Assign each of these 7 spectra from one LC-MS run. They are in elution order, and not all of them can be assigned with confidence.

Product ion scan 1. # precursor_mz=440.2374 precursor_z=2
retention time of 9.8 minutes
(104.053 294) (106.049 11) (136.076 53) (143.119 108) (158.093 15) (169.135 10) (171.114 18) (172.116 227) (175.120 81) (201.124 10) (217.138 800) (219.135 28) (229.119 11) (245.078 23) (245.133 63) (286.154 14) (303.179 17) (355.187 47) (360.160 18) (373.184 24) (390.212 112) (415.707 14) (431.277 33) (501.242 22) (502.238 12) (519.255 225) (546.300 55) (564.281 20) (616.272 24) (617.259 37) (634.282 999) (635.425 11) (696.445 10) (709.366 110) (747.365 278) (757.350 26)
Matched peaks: {"imm Y": 136.08, "a2": 143.12, "y1-NH3": 158.09, "b2": 171.11, "y1": 175.12, "y5^2": 355.19, "y3": 431.28, "y4": 546.30, "y5": 709.37}
What it could be:
#1 GLYDQKR (90%)
PTMs: none
Source protein: DNA-directed RNA polymerase subunit beta (rpoB, A0A4P6HLU9)
Protein positions: 1046-1052
Precursor neutral mass: 878.460 Da
Likely also present: MIDESQR/2 at m/z 439.71, with b2 245.13, y2 303.18, b3 360.16, y3 390.21, y4 519.26, y5 634.28, y6 747.37

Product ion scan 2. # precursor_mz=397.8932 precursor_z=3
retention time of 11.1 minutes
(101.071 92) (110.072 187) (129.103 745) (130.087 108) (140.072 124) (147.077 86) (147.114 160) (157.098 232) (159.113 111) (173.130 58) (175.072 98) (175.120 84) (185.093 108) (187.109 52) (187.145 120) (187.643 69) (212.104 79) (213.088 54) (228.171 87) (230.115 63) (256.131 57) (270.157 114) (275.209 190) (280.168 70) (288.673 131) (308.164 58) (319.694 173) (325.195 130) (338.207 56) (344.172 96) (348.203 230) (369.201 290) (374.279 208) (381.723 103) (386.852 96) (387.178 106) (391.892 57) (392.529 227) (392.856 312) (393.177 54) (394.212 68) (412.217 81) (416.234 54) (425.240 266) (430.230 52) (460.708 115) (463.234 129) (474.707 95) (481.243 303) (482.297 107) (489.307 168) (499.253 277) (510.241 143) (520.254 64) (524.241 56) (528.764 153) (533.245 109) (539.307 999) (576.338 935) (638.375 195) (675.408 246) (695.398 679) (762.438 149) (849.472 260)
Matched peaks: {"a1": 101.07, "y1-H2O": 129.10, "y1-NH3": 130.09, "y1": 147.11, "y3^2": 187.64, "b2-H2O": 212.10, "b2-NH3": 213.09, "b2": 230.12, "y2": 275.21, "y5^2": 288.67, "y6^2": 338.21, "y3": 374.28, "y7^2": 381.72, "parent-H2O^3": 391.89, "b4-H2O": 412.22, "y8-H2O^2": 416.23, "y8^2": 425.24, "b4": 430.23, "y4": 489.31, "b5-H2O": 499.25, "y5": 576.34, "y6": 675.41, "y7": 762.44, "y8": 849.47}
What it could be:
#1 QTISSVSDVKK (99%)
PTMs: none
Source protein: Uncharacterized protein (C3Y92_13295, A0A4P6HS32)
Protein positions: 3-13
Precursor neutral mass: 1190.658 Da
Likely also present: VGVGLGHR/2 at m/z 397.74, with b2 157.10, y1 175.12, y3 369.20, y5 539.31, y6 638.38, y7 695.40

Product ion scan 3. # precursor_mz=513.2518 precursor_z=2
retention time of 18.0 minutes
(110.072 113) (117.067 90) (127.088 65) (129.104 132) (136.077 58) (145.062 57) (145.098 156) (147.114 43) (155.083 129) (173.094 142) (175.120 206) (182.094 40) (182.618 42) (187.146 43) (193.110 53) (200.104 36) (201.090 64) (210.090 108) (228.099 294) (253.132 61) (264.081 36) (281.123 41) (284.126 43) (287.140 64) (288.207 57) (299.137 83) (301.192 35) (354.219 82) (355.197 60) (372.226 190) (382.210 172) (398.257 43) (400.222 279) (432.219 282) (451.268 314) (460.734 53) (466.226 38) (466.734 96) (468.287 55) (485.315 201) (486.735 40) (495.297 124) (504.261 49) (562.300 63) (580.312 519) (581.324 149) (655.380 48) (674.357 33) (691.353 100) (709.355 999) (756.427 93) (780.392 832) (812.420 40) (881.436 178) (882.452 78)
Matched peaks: {"a2": 117.07, "imm Y": 136.08, "b2": 145.06, "int(TA-CO)": 145.10, "int(TA-H2O)": 155.08, "int(TA)": 173.09, "y1": 175.12, "int(AE)": 201.09, "b3-H2O": 228.10, "y2": 288.21, "b4-H2O": 299.14, "y7-H2O^2": 432.22, "y3": 451.27, "y4-H2O": 562.30, "y4": 580.31, "y5": 709.36, "y6": 780.39, "y7": 881.44}
What it could be:
#1 GSTAEEYLR (99%)
PTMs: none
Source protein: histidine kinase (C3Y92_13130, A0A4P6HLQ6)
Protein positions: 168-176
Precursor neutral mass: 1024.489 Da

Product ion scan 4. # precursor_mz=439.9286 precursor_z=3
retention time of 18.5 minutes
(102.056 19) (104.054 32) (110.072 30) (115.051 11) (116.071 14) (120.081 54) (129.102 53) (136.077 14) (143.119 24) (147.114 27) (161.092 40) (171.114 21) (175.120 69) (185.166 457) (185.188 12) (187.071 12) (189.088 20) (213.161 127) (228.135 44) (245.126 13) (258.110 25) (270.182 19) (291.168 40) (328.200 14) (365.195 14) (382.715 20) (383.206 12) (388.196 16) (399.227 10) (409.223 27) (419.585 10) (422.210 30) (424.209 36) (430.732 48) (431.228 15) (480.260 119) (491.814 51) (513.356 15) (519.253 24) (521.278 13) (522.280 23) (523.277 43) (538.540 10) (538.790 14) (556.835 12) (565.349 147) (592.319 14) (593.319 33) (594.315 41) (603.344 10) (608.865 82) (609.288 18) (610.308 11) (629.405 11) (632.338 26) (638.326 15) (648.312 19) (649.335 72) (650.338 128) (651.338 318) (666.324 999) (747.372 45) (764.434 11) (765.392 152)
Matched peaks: {"imm E": 102.06, "imm F": 120.08, "a2": 161.09, "y1": 175.12, "b2": 189.09, "y8^2": 491.81, "y4": 513.36, "y9-NH3^2": 556.84, "y9^2": 565.35, "y10^2": 608.87}
What it could be:
#1 TSFAERIPLKR (90%)
PTMs: none
Source protein: 3-oxoacyl-[acyl-carrier-protein] reductase (fabG, A0A4P6HGW4)
Protein positions: 197-207
Precursor neutral mass: 1316.764 Da

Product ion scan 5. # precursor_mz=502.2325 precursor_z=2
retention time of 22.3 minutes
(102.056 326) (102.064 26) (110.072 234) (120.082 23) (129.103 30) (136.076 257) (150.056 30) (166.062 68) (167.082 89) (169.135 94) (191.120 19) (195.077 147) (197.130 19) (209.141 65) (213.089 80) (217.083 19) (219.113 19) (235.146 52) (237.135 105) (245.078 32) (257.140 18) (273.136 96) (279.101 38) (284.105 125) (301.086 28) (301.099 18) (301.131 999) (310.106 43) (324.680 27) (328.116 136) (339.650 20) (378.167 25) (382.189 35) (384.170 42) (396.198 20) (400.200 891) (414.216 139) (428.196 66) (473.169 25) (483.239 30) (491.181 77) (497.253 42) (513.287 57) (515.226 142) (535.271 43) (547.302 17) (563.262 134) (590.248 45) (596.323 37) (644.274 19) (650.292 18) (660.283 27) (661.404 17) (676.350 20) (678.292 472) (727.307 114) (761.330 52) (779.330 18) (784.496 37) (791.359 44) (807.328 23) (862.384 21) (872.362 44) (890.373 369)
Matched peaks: {"a2": 273.14, "b2-NH3": 284.11, "b2": 301.13, "b3-H2O": 396.20, "b3": 414.22, "y5": 590.25, "b5": 644.27}
What it could be:
#1 NWLDDNAR (65%)
Precursor neutral mass: 1002.450 Da

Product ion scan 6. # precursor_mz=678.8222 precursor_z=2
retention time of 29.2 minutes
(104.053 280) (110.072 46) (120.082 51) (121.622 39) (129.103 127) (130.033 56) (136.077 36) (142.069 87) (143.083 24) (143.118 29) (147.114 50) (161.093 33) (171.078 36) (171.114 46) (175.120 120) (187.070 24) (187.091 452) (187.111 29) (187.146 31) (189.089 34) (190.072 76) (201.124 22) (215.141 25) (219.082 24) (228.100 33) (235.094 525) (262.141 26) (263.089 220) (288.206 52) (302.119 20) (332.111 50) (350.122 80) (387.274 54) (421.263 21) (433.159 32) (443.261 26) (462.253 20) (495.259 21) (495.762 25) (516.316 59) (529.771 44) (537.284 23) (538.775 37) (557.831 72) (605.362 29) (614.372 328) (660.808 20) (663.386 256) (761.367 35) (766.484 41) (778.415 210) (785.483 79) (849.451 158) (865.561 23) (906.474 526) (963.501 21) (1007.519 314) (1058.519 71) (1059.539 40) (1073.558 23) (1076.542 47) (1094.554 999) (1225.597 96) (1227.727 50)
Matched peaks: {"imm M": 104.05, "imm F": 120.08, "int(ST-CO)": 161.09, "int(ST-H2O)": 171.08, "y1": 175.12, "int(ST)": 189.09, "int(MS)": 219.08, "a2": 235.09, "b2": 263.09, "y2": 288.21, "b3-H2O": 332.11, "b3": 350.12, "y3": 387.27, "b4-H2O": 433.16, "y9-H2O^2": 495.26, "y9-H2O^2 M+1": 495.76, "y4": 516.32, "y10-H2O^2": 538.78, "y5": 663.39, "y6": 778.42, "y7": 849.45, "y8": 906.47, "y9": 1007.52, "y10-H2O": 1076.54, "y10": 1094.55, "y11": 1225.60}
What it could be:
#1 MMSTGADFEVIR (99%)
PTMs: none
Source protein: Elongation factor 4 (lepA, A0A4P6HY67)
Protein positions: 227-238
Precursor neutral mass: 1355.630 Da

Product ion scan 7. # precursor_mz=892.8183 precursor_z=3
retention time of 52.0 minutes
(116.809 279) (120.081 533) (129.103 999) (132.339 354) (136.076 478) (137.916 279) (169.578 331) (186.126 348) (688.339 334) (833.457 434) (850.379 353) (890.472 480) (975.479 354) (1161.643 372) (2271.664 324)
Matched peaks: {"imm F": 120.08, "y7": 833.46, "y8": 890.47, "y11": 1161.64}
What it could be:
#1 KPGGGVADFQGFAAVLTGLGPTFELAR (60%)
Precursor neutral mass: 2675.433 Da

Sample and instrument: Label-free proteomics of sulfate-reducing bacteria grown on different alcohols as electron donors, with lactate as a non-alcohol control, to identify the alcohol dehydrogenases and aldehyde oxidoreductases used. Desulfofundulus kuznetsovii TPOSR was grown on methanol, ethanol, propanediols, butanol, pentanol and heptanol, with and without cobalt and vitamin B12. Desulfofundulus australicum and Solidesulfovibrio carbinolicus were grown on methanol, ethanol and lactate, in biological triplicates. Experimental condition: material: cells; genotype: wild type; treatment: electron donor: methanol; dose: 20 mM; medium: sulfate basal medium with cobalt and vitamin B12; time: mid-exponential phase. The digesting enzyme was trypsin. Instrument = Orbitrap Exploris 480; fragmentation = HCD.